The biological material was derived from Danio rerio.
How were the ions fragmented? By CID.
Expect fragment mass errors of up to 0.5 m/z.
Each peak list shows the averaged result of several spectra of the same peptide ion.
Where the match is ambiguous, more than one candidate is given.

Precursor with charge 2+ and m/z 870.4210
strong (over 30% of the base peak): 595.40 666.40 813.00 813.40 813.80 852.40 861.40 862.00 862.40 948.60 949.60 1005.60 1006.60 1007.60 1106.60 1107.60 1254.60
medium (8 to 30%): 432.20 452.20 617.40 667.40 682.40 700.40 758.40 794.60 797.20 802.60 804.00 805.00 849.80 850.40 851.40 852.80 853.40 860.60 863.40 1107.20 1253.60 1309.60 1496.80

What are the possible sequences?
1. DKDQFTGPGQAYSIGR [99%]

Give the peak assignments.
| m/z | ion |
|---|---|
| 432.20 | y4 |
| 595.40 | y5 |
| 617.40 | b5-NH3 |
| 666.40 | y6 |
| 682.40 | y13-H2O++ |
| 794.60 | y7 |
| 804.00 | y15-H2O++ |
| 813.00 | y15++ |
| 861.40 | precursor-H2O++ |
| 948.60 | y9 |
| 1005.60 | y10 |
| 1006.60 | y10 M+1 |
| 1106.60 | y11 |
| 1253.60 | y12 |
| 1496.80 | y14 |